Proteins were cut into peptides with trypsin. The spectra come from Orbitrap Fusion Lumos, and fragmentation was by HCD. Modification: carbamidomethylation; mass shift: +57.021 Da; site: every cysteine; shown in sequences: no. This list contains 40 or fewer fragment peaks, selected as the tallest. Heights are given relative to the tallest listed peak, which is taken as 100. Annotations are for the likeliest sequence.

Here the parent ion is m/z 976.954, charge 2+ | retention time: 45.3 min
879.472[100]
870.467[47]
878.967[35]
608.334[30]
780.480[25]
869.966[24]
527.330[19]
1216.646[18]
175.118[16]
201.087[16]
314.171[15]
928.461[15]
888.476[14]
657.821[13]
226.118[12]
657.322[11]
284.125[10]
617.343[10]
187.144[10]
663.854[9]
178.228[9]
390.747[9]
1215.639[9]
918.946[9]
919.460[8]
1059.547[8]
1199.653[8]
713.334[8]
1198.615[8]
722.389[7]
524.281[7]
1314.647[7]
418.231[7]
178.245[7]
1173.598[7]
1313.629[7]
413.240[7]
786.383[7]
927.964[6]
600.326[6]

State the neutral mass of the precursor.
Result 1951.893 Da; calc: (m/z − 1.00728) × 2.

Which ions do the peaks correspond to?
175.118 = y1+, 527.330 = y5+, 780.480 = y7+, 201.087 = b2+, 314.171 = b3+, 413.240 = b4+, 1313.629 = y12-H3PO4+, 657.322 = y12-H3PO4++, 927.964 = precursor-H3PO4++, 657.821 = y12-H3PO4++ iso1

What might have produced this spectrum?
  EALVEPAS(+79.97)ES(+79.97)PRPALAR	99%

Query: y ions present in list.
y1, y5 and y7.

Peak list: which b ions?
b2, b3 and b4.